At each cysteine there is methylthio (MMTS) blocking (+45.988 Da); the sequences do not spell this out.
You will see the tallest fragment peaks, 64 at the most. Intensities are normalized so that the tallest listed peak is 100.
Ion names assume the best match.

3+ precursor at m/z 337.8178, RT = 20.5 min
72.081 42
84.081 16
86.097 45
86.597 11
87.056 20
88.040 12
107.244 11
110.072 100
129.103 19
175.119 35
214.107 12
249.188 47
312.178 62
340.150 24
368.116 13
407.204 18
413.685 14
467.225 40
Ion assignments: 175.119 = y1, 312.178 = y2, 214.107 = y3 2+, 340.150 = y5 2+, 413.685 = y6 2+, 87.056 = a1, 88.040 = immonium D, 110.072 = immonium H
Possible sequences:
  NAFHDDHR (firm, 99%)
Mods: none
Molecular formula: C42H58N16O14
Calculated mass: 1010.4318 Da
Precursor error: -0.3 ppm
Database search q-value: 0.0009
Organism: Saccharomyces cerevisiae
Measured neutral mass: 1010.432 Da
Order taken from the database: N1-A2, H4-D5

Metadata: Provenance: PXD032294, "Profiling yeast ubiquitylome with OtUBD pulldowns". Biological source: Saccharomyces cerevisiae. Recorded for this sample: material: whole cell lysate, affinity pulldown eluate; medium: YPD; time: mid-exponential phase. Proteins were digested with trypsin. Source instrument: Q Exactive.